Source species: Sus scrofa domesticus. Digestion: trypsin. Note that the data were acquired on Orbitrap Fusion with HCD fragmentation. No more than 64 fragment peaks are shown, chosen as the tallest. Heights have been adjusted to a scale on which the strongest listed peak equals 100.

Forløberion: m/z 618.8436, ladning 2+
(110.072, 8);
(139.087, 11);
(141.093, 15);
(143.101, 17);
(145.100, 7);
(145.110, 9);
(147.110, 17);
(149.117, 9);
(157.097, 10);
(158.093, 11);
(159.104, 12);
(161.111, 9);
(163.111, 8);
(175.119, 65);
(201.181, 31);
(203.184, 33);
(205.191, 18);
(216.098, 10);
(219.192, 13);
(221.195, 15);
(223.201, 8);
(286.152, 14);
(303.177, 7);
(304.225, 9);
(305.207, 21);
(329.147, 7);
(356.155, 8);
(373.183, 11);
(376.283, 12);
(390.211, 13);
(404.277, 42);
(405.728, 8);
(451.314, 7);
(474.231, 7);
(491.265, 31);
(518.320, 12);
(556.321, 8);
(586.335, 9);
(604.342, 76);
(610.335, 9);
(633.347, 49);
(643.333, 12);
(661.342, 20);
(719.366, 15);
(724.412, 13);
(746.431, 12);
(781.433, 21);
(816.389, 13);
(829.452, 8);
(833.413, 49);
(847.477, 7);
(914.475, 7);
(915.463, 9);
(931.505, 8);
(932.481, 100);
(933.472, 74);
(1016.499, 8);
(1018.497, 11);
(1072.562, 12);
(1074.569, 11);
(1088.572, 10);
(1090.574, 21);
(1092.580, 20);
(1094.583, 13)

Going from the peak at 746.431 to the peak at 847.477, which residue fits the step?
It works out to 101.046, which fits threonine (T) (residue mass 101.048).

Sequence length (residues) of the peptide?
8 residues.

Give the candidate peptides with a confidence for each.
[iTRAQ8plex]-VNDLTSQR
How sure: 99%

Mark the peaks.
- 604.342: y_5
- 175.119: y_1
- 833.413: y_7
- 633.347: b_3
- 404.277: b_1
- 491.265: y_4
- 719.366: y_6
- 286.152: y_2-NH3
- 816.389: y_7-NH3
- 390.211: y_3
- 376.283: a_1
- 746.431: b_4
- 518.320: b_2
- 158.093: y_1-NH3
- 373.183: y_3-NH3
- 610.335: parent-NH3++
- 586.335: y_5-H2O
- 303.177: y_2
- 847.477: b_5
- 474.231: y_4-NH3

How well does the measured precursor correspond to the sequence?
We calculate m/z 618.8461, so the error is -4.1 ppm.